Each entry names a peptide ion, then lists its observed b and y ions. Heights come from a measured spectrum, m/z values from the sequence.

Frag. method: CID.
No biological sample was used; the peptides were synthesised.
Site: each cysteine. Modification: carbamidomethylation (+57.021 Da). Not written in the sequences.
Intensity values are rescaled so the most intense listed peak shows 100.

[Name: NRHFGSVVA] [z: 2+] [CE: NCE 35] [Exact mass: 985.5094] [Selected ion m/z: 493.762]
M/Z & rel. int. & label \\
189.123 & 4 & y2 \\
271.151 & 2 & b2 \\
278.143 & 1 & b4 2+ \\
288.192 & 1 & y3 \\
306.654 & 1 & b5 2+ \\
350.170 & 4 & b6 2+ \\
375.224 & 1 & y4 \\
399.704 & 63 & b7 2+ \\
408.210 & 4 & b3 \\
432.245 & 1 & y5 \\
436.741 & 1 & y8 2+ \\
449.238 & 100 & b8 2+ \\
555.279 & 4 & b4 \\
579.314 & 2 & y6 \\
612.300 & 2 & b5 \\
699.332 & 2 & b6 \\
716.373 & 2 & y7 \\
798.401 & 13 & b7 \\
872.474 & 1 & y8 \\
897.469 & 1 & b8 \\

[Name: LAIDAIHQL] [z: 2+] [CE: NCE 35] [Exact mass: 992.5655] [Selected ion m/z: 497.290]
M/Z & rel. int. & label \\
185.128 & 23 & b2 \\
260.160 & 4 & y2 \\
291.174 & 1 & y5 2+ \\
298.213 & 8 & b3 \\
397.219 & 35 & y3 \\
405.229 & 39 & y7 2+ \\
413.239 & 15 & b4 \\
431.743 & 100 & b8 2+ \\
440.748 & 27 & y8 2+ \\
484.277 & 26 & b5 \\
510.303 & 21 & y4 \\
581.341 & 18 & y5 \\
597.361 & 16 & b6 \\
696.367 & 52 & y6 \\
734.420 & 8 & b7 \\
809.452 & 59 & y7 \\
862.478 & 38 & b8 \\
880.489 & 11 & y8 \\

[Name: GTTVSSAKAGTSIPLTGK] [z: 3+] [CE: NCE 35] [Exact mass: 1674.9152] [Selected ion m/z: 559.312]
M/Z & rel. int. & label \\
159.076 & 1 & b2 \\
204.134 & 3 & y2 \\
258.163 & 8 & y5 2+ \\
260.124 & 3 & b3 \\
305.182 & 2 & y3 \\
314.705 & 5 & y6 2+ \\
358.221 & 4 & y7 2+ \\
359.193 & 25 & b4 \\
366.698 & 3 & b8 2+ \\
402.217 & 4 & b9 2+ \\
408.745 & 6 & y8 2+ \\
418.266 & 9 & y4 \\
437.256 & 3 & y9 2+ \\
446.225 & 15 & b5 \\
481.251 & 12 & b11 2+ \\
515.319 & 100 & y5 \\
524.767 & 10 & b12 2+ \\
533.257 & 43 & b6 \\
536.822 & 29 & y11 2+ \\
572.340 & 52 & y12 2+ \\
581.309 & 43 & b13 2+ \\
604.294 & 5 & b7 \\
615.856 & 25 & y13 2+ \\
628.403 & 8 & y6 \\
659.372 & 83 & y14 2+ \\
686.378 & 3 & b15 2+ \\
708.906 & 24 & y15 2+ \\
715.435 & 16 & y7 \\
732.389 & 5 & b8 \\
759.430 & 33 & y16 2+ \\
765.412 & 6 & b17 2+ \\
803.426 & 4 & b9 \\
809.954 & 1 & y17 2+ \\
816.483 & 3 & y8 \\
860.447 & 5 & b10 \\
873.504 & 3 & y9 \\
944.541 & 3 & y10 \\
961.495 & 2 & b11 \\
1048.527 & 2 & b12 \\
1143.673 & 1 & y12 \\
1161.611 & 1 & b13 \\

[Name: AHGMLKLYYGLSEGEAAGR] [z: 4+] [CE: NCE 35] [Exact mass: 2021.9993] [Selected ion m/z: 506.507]
M/Z & rel. int. & label \\
152.092 & 1 & y3 2+ \\
175.119 & 8 & y1 \\
199.086 & 9 & b4 2+ \\
209.103 & 2 & b2 \\
213.453 & 5 & b6 3+ \\
232.140 & 29 & y2 \\
251.148 & 4 & b7 3+ \\
252.132 & 3 & y5 2+ \\
266.125 & 1 & b3 \\
280.643 & 23 & y6 2+ \\
303.178 & 61 & y3 \\
305.502 & 4 & b8 3+ \\
319.676 & 3 & b6 2+ \\
345.164 & 6 & y7 2+ \\
359.857 & 8 & b9 3+ \\
374.215 & 100 & y4 \\
376.218 & 20 & b7 2+ \\
397.165 & 4 & b4 \\
416.558 & 7 & b11 3+ \\
445.222 & 21 & y9 2+ \\
445.569 & 21 & b12 3+ \\
457.749 & 17 & b8 2+ \\
488.583 & 67 & b13 3+ \\
503.257 & 2 & y5 \\
510.249 & 1 & b5 \\
539.281 & 16 & b9 2+ \\
542.954 & 5 & y15 3+ \\
550.605 & 73 & b15 3+ \\
555.265 & 4 & y11 2+ \\
560.279 & 39 & y6 \\
567.792 & 16 & b10 2+ \\
574.284 & 57 & b16 3+ \\
586.635 & 7 & y16 3+ \\
597.963 & 12 & b17 3+ \\
616.970 & 8 & b18 3+ \\
624.334 & 68 & b11 2+ \\
636.796 & 16 & y12 2+ \\
638.344 & 39 & b6 \\
651.328 & 11 & y18 3+ \\
667.850 & 52 & b12 2+ \\
689.321 & 6 & y7 \\
732.371 & 44 & b13 2+ \\
751.428 & 4 & b7 \\
757.386 & 1 & y14 2+ \\
760.882 & 43 & b14 2+ \\
776.353 & 1 & y8 \\
813.928 & 3 & y15 2+ \\
825.403 & 62 & b15 2+ \\
860.922 & 13 & b16 2+ \\
879.448 & 1 & y16 2+ \\
889.437 & 1 & y9 \\
896.440 & 1 & b17 2+ \\
914.492 & 3 & b8 \\